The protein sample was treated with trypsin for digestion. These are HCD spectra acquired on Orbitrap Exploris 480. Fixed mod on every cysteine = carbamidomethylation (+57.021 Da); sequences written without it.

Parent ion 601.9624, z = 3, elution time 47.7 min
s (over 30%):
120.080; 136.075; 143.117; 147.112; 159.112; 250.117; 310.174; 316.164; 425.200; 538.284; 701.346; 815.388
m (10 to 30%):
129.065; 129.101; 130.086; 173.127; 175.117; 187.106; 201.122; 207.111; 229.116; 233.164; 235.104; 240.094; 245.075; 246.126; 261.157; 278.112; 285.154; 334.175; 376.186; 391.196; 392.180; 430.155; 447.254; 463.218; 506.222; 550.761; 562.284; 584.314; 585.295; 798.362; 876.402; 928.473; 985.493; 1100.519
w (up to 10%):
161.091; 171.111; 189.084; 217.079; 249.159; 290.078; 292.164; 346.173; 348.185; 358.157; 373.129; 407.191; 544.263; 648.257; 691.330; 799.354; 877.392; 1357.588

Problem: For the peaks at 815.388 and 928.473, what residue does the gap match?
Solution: The gap comes to 113.085. The residue that fits is leucine or isoleucine (L/I), residue mass 113.084.

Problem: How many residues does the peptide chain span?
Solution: 15 residues long.

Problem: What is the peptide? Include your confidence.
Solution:
1. VSFLDEQGINYIDYK (confidence 0.99)

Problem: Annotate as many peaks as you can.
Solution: immonium F = 120.080, y2 = 310.174, y6 = 815.388, immonium Y = 136.075, y3 = 425.200, y4 = 538.284, y1 = 147.112, b3-H2O = 316.164, NY-CO internal = 250.117, y5 = 701.346, a2 = 159.112, GI-CO internal = 143.117, NY internal = 278.112, b2 = 187.106, y1-H2O = 129.101, y8 = 985.493, SF-CO internal = 207.111, FL-CO internal = 233.164, DE internal = 245.075, SF internal = 235.104, b8 = 876.402, y1-NH3 = 130.086, FLD internal = 376.186, INY internal = 391.196, y6-NH3 = 798.362, b3 = 334.175, NYID internal = 506.222, GIN internal = 285.154, LD internal = 229.116, FL internal = 261.157, YID internal = 392.180, b5 = 562.284, SFLD internal = 463.218, DEQG internal = 430.155, LD-CO internal = 201.122, y7 = 928.473, b4 = 447.254, b6 = 691.330, y2-H2O = 292.164, y3-H2O = 407.191, DE-CO internal = 217.079, GI internal = 171.111, LDE internal = 358.157

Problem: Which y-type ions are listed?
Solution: y1, y2, y3, y4, y5, y6, y7 and y8.

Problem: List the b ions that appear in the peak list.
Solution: b2, b3, b4, b5, b6 and b8.

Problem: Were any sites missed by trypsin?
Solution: Zero missed sites.

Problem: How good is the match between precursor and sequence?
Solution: Compared with the calculated m/z (601.9648), the error amounts to -4.0 ppm.